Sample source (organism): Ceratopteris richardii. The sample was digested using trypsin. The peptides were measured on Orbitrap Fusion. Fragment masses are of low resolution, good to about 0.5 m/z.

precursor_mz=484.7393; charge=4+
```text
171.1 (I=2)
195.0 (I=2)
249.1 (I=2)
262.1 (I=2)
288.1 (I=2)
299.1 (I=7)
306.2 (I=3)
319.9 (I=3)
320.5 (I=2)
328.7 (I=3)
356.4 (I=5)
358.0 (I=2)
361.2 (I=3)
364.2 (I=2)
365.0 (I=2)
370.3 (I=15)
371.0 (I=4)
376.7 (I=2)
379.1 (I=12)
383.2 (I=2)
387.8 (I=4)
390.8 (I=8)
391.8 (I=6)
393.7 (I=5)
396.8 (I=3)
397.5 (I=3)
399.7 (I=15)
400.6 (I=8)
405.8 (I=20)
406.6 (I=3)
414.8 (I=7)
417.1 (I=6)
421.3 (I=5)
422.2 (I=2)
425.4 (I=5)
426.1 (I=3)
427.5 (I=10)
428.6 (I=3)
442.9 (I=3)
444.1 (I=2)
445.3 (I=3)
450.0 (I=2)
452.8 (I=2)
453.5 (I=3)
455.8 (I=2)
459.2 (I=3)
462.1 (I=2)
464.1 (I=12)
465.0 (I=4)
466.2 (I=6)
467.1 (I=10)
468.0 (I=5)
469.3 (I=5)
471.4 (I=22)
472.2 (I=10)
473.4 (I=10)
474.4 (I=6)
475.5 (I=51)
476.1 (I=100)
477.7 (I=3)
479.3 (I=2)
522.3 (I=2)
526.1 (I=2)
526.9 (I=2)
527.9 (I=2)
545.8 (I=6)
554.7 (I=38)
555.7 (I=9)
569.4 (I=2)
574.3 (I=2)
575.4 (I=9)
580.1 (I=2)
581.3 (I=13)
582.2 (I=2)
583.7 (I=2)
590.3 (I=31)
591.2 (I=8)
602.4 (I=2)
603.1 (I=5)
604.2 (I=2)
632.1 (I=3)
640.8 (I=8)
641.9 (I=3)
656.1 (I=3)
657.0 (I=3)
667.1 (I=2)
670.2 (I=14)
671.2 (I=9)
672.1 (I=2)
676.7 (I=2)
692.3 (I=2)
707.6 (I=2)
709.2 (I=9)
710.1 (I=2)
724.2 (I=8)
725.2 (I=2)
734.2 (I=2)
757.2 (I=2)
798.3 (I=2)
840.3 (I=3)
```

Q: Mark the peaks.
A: 476.1 y7^2+ | 554.7 y9^2+ +GT | 590.3 y10^2+ +A | 640.8 y11^2+ +T | 358.0 b3 +GHY | 471.4 b4 +L | 379.1 b7^2+ +NAT | 405.8 b8-H2O^2+ | 370.3 y9^3+ or b7-H2O^2+ | 581.3 y10-H2O^2+ or y15^3+

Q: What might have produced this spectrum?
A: GHYLNATAGTTEEM[+15.9949]LRR
P(correct): 99%

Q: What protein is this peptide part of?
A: Ribulose bisphosphate carboxylase large chain (rbcL, A0A097A054), residues 237 to 253; it is shared, with other genes numbering 1.